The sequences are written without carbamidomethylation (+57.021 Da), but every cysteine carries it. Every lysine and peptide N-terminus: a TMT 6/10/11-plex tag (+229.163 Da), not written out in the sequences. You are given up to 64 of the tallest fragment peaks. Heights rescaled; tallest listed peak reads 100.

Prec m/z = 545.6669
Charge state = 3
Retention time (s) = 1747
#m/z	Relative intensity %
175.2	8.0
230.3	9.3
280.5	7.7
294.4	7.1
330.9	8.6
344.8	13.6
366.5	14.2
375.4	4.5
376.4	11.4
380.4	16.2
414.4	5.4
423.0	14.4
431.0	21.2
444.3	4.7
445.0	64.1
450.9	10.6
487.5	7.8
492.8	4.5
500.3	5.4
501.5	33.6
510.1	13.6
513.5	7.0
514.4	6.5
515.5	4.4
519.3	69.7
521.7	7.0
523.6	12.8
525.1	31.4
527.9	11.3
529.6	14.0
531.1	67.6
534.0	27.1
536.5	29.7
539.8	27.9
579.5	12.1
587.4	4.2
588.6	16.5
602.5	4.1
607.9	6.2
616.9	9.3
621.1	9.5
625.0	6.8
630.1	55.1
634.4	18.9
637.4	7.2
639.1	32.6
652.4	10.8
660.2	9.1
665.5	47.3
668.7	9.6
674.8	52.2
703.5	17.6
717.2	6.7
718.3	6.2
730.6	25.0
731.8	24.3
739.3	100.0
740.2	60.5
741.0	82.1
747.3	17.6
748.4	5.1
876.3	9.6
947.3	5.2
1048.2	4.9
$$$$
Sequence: KTAEISSTALR (high, 99%)
Mass error: +1.2 ppm; Bond coverage: 9 of 10; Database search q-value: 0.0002; From protein: Inositol hexakisphosphate and diphosphoinositol-pentakisphosphate kinase 2 (PPIP5K2, O43314); Protein's organism: Homo sapiens; Order taken from the database: none
Annotated peaks:
y1 175.2
y6 634.4
y7 747.3
y10^2 525.1
b1 587.4
b1^2 294.4
b2^2 344.8
b3^2 380.4
b4^2 445.0
b5^2 501.5
b7^2 588.6
b8^2 639.1
b9^2 674.8
b7-18^2 579.5
b8-18^2 630.1
b9-18^2 665.5
prec-18^3 539.8
y7 isotope 748.4

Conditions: The sample was sourced from Homo sapiens. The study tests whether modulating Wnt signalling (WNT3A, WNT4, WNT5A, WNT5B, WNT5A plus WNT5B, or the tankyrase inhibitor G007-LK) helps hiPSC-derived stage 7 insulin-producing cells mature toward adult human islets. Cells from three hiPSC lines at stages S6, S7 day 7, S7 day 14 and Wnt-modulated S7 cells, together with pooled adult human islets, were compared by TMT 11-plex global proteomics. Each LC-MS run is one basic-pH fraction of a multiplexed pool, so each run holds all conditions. The protein sample was treated with trypsin for digestion. The measurements used Orbitrap Fusion as the mass spectrometer and CID for fragmentation. MS2 resolution: low (0.5 m/z tolerance).